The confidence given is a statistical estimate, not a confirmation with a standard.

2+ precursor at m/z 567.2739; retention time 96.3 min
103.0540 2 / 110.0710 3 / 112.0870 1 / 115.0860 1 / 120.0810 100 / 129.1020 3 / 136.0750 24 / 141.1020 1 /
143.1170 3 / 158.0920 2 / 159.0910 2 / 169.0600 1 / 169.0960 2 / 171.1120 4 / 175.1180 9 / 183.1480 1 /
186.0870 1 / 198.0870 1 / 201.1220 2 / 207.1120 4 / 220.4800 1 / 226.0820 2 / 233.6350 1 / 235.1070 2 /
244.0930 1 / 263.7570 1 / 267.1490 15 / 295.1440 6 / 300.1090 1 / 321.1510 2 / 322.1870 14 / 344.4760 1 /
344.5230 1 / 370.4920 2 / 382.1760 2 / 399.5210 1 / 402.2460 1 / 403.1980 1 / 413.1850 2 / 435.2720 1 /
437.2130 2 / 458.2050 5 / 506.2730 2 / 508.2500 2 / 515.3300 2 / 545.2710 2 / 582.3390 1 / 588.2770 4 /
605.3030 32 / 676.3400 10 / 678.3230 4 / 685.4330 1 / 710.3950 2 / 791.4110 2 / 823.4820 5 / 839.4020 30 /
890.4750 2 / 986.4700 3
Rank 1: FFYAPADFR
Assignment confidence: 0.99
Modifications: none | Formula: C57H72N12O13 | Calculated monoisotopic mass: 1132.5342 Da | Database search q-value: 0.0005 | Protein match: CDP-diacylglycerol--serine O-phosphatidyltransferase PssA (pssA, P23830) | Termini: one end was not made by the enzyme | Residues whose order the peaks leave open: none
Ion assignments:
103.0540 2 <n/a> / 110.0710 3 <n/a> / 112.0870 1 <Imm-R-NH3> / 115.0860 1 <n/a> / 120.0810 100 <Imm-F> / 129.1020 3 <n/a> / 136.0750 24 <Imm-Y> / 141.1020 1 <int. AP-CO> /
143.1170 3 <n/a> / 158.0920 2 <y1-NH3> / 159.0910 2 <n/a> / 169.0600 1 <n/a> / 169.0960 2 <int. AP> / 171.1120 4 <n/a> / 175.1180 9 <y1> / 183.1480 1 <n/a> /
186.0870 1 <n/a> / 198.0870 1 <n/a> / 201.1220 2 <n/a> / 207.1120 4 <int. YA-CO> / 220.4800 1 <n/a> / 226.0820 2 <n/a> / 233.6350 1 <n/a> / 235.1070 2 <int. YA> /
244.0930 1 <n/a> / 263.7570 1 <n/a> / 267.1490 15 <a2> / 295.1440 6 <b2> / 300.1090 1 <n/a> / 321.1510 2 <n/a> / 322.1870 14 <y2> / 344.4760 1 <n/a> /
344.5230 1 <n/a> / 370.4920 2 <n/a> / 382.1760 2 <int. FYA> / 399.5210 1 <n/a> / 402.2460 1 <n/a> / 403.1980 1 <int. YAPA> / 413.1850 2 <n/a> / 435.2720 1 <n/a> /
437.2130 2 <y3> / 458.2050 5 <b3> / 506.2730 2 <n/a> / 508.2500 2 <y4> / 515.3300 2 <n/a> / 545.2710 2 <n/a> / 582.3390 1 <n/a> / 588.2770 4 <y5-NH3> /
605.3030 32 <y5> / 676.3400 10 <y6> / 678.3230 4 <n/a> / 685.4330 1 <n/a> / 710.3950 2 <n/a> / 791.4110 2 <n/a> / 823.4820 5 <n/a> / 839.4020 30 <y7> /
890.4750 2 <n/a> / 986.4700 3 <y8>

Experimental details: Proteins were proteolysed with trypsin. Data were collected on Q Exactive.